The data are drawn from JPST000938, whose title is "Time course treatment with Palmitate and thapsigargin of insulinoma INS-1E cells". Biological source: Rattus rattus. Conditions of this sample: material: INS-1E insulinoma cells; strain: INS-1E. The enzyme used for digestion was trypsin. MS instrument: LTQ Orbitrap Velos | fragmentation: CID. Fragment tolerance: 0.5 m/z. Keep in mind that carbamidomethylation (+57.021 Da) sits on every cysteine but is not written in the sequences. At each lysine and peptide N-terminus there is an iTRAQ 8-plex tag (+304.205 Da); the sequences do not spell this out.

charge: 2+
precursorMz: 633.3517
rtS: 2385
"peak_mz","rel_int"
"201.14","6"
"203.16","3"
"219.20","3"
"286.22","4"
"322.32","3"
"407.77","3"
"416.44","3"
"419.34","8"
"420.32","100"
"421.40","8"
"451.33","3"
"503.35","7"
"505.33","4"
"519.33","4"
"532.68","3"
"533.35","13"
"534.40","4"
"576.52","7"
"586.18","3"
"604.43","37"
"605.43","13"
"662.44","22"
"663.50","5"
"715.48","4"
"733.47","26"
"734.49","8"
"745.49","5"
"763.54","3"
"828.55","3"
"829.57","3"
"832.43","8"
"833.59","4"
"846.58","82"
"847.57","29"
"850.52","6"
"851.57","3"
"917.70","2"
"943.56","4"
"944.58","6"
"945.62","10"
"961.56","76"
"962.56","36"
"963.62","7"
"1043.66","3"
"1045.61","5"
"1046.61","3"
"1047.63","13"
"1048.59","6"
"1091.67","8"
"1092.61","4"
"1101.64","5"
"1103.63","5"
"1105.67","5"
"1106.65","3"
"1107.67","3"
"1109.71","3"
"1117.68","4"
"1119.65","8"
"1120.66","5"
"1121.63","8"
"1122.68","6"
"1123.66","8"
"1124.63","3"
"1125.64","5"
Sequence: DIETSLQR
Reliability: 99%
Modifications: only the fixed ones
Molecular formula: C46[13C]7H92N15[15N]O19
Theoretical neutral mass: 1264.6930 Da
Backbone bonds with an ion: 7 of 7
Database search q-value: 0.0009
Measured neutral mass: 1264.689 Da
Stretches of unproven order: none
Assigned peaks: 286.22 [y2-NH3+]; 416.44 [y3+]; 420.32 [b1+]; 421.40 [b1+ M+1]; 503.35 [y4+]; 505.33 [a2+]; 533.35 [b2+]; 534.40 [b2+ M+1]; 604.43 [y5+]; 605.43 [y5+ M+1]; 662.44 [b3+]; 663.50 [b3+ M+1]; 715.48 [y6-H2O+]; 733.47 [y6+]; 734.49 [y6+ M+1]; 745.49 [b4-H2O+]; 763.54 [b4+]; 828.55 [y7-H2O+]; 832.43 [b5-H2O+]; 833.59 [b5-H2O+ M+1]; 846.58 [y7+]; 847.57 [y7+ M+1]; 850.52 [b5+]; 851.57 [b5+ M+1]; 945.62 [b6-H2O+]; 963.62 [b6+]; 1091.67 [b7+]; 1092.61 [b7+ M+1]